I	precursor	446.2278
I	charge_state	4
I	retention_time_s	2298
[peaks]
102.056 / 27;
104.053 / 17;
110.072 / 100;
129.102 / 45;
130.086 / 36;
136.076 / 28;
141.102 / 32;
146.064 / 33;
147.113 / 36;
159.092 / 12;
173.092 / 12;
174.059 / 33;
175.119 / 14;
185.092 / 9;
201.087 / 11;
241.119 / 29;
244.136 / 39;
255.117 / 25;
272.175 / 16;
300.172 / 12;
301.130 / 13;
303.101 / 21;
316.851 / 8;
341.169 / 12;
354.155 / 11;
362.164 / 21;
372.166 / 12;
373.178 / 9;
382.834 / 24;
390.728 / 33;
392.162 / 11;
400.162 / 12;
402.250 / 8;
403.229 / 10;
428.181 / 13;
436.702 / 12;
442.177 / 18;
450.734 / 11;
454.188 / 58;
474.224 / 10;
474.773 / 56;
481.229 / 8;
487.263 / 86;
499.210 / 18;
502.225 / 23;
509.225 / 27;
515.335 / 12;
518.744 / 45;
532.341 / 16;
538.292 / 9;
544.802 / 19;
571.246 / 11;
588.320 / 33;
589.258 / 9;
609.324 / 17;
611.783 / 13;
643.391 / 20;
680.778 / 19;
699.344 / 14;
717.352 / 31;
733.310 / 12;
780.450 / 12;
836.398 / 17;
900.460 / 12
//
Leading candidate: SREESSGTPAHQLNLR (prob. 99%)
Mods: none | Molecular formula: C72H120N26O27 | Bonds covered: 10 of 15 | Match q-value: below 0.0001 | Neutral mass: 1780.882 Da | Order not fixed by the main ion series: S1-E3, S6-G7, P9-A10, N14-L15
Fragment matches: 102.06 is E immonium, 110.07 is H immonium, 175.12 is y1, 316.85 is y8+++, 373.18 is b3, 390.73 is y6++, 402.25 is y3, 474.77 is y8++, 502.23 is b4, 515.34 is y4, 544.80 is y10-H2O++, 571.25 is b5-H2O, 588.32 is y11-H2O++, 589.26 is b5, 643.39 is y5, 733.31 is b7, 780.45 is y6

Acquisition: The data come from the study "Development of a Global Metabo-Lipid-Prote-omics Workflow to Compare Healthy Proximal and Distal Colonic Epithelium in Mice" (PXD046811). Sample: Mus musculus. Recorded for this sample: genotype: wild type; health: healthy. Digestion protease: trypsin. Recorded with HCD fragmentation (instrument: Q Exactive HF-X).